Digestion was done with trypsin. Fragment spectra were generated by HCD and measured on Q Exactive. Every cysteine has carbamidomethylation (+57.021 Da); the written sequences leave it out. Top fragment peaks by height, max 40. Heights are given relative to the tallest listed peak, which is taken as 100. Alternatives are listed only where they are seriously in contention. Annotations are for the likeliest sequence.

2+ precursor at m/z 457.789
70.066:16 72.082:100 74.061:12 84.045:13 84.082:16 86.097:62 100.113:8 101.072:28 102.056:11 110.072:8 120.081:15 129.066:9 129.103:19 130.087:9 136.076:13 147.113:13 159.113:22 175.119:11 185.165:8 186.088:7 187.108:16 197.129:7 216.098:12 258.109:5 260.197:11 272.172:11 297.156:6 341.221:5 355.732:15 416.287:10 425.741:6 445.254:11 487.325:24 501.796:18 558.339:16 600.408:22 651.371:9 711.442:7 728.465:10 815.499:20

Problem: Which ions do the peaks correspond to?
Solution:
- y1+ +K, 147.11
- y2+ +L, 260.20
- y4+ +GV, 416.29
- y5+ +A, 487.33
- y6+ +I, 600.41
- y7+ +Q, 728.47
- y8+ +S, 815.50
- b2+ +VS, 187.11
- y1-H2O+, 129.10
- y1-NH3+, 130.09
- y7-NH3+, 711.44
- b3-H2O+, 297.16
- a2+, 159.11
- internal AG, 129.07
- internal SQ, 216.10
- internal IAGV, 341.22
- imm V, 72.08
- imm Q-NH3, 84.05
- imm K-NH3, 84.08
- imm L/I, 86.10
- imm Q, 101.07

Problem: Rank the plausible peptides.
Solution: VSQIAGVLK
ID confidence: 99%
Runners-up: -

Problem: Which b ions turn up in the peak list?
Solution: b2.